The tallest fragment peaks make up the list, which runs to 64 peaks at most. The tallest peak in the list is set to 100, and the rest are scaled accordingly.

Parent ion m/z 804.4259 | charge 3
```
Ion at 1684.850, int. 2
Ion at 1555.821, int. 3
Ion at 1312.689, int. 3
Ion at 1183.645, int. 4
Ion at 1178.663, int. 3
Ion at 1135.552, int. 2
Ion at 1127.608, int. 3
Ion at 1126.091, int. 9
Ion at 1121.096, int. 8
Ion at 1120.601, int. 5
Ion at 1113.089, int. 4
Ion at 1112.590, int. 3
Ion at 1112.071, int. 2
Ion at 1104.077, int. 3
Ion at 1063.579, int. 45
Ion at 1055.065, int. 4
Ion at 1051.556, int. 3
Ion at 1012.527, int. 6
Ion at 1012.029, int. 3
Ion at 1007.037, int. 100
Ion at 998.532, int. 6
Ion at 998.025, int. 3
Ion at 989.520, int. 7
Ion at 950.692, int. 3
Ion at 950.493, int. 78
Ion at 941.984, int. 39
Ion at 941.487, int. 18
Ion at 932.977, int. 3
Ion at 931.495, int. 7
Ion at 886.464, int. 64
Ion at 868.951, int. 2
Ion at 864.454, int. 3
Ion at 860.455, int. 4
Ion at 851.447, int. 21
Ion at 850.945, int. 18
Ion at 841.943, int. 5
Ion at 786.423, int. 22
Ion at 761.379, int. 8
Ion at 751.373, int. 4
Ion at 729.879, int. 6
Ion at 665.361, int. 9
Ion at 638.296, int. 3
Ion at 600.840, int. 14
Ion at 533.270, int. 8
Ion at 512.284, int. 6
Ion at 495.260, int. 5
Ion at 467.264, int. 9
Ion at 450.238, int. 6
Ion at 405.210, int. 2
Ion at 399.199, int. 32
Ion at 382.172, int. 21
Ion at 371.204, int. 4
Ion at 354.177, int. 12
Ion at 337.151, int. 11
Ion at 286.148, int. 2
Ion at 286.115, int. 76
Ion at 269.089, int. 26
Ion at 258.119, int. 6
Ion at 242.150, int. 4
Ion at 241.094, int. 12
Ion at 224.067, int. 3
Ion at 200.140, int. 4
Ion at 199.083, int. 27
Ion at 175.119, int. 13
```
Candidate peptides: {"[Carbamidomethyl]-NNLLQAELEELRAVVEQTER": "leaning, 65%"}
Ion assignments:
  1007.037 y17++
  950.493 y16++
  286.115 b2
  886.464 y15++
  1063.579 y18++
  941.984 y16-NH3++
  399.199 b3
  269.089 b2-NH3
  786.423 y13++
  382.172 b3-NH3
  851.447 y14++ iso1
  850.945 y14++
  941.487 y16-H2O++
  600.840 y10++
  175.119 y1
  665.361 y11++
  761.379 y6
  1121.096 y19++ iso1
  533.270 y4
  931.495 y8
  729.879 y12++
  512.284 b4
  258.119 a2
  998.532 y17-NH3++
  495.260 b4-NH3
  841.943 y14-H2O++
  1120.601 y19++
  860.455 y7
  242.150 int LQ
  1055.065 y18-NH3++
  371.204 a3
  1183.645 y10-NH3
  1312.689 y11-NH3
  998.025 y17-H2O++
  405.210 y3

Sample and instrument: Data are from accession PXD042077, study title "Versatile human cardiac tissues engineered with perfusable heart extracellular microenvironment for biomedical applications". Sample from Sus scrofa domesticus. Conditions of this sample: material: decellularized heart extracellular matrix hydrogel. The proteins underwent trypsin digestion. MS2 spectra: HCD, acquired on Q Exactive HF.